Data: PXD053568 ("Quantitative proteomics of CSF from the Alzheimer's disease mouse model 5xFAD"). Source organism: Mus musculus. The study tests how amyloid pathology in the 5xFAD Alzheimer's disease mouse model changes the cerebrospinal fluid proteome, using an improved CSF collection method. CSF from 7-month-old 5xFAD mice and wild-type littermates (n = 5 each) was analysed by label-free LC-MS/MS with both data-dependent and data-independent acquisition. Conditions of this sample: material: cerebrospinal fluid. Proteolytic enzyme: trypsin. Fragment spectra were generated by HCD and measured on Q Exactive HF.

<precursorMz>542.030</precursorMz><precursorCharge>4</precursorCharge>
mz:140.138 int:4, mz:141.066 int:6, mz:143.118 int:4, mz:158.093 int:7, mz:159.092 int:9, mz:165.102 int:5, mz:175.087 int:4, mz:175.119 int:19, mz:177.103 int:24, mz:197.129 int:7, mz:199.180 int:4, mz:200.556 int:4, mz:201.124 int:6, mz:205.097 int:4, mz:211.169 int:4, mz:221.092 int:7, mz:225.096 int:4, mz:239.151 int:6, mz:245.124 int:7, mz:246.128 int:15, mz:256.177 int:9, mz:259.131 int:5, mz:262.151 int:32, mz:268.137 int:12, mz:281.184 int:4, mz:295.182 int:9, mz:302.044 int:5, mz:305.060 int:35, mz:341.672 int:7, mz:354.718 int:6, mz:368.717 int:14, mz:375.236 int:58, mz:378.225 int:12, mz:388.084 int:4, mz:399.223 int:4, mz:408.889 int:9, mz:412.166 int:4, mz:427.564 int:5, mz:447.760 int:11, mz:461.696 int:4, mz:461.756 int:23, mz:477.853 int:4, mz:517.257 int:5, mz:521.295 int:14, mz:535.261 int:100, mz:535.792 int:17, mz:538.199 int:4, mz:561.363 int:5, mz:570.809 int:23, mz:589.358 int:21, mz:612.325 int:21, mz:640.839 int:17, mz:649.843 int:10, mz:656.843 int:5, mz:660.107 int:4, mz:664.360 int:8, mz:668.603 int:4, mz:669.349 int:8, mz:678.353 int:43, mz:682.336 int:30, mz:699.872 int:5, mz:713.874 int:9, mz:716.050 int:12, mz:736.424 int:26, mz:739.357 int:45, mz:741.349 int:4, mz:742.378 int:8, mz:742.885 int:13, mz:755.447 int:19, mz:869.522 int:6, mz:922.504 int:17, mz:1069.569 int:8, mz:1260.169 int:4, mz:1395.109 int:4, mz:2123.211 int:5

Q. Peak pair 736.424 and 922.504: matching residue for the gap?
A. The spacing comes out at 186.080. That corresponds to tryptophan (W), residue mass 186.079.

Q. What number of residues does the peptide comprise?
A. Residues: 19.

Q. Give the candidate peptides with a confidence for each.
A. VRPVHFWFATGGAGFC[+57.0215]ISR
Probability: 0.99
Lower-ranked matches: none in contention

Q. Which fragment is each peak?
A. y1 (175.119); y2 (262.151); y3 (375.236); y4 (535.261); y4 2+ (268.137); y5 (682.336); y5 2+ (341.672); y6 (739.357); b2 (256.177); b5 (589.358); b5 2+ (295.182); b6 (736.424); b6 2+ (368.717); b7 (922.504); b7 2+ (461.756); b8 (1069.569); b9 2+ (570.809); b11 2+ (649.843); b12 2+ (678.353); b13 2+ (713.874); b14 2+ (742.378); y1-NH3 (158.093); y2-NH3 (245.124); y4-H2O (517.257); y4-H2O 2+ (259.131); b2-NH3 (239.151); b10-H2O 2+ (612.325); b11-H2O 2+ (640.839); b12-H2O 2+ (669.349); a5 (561.363); int. GF-CO (177.103); int. PV (197.129); int. IS (201.124); int. GF (205.097); W immonium (159.092); b14 2+ iso1 (742.885)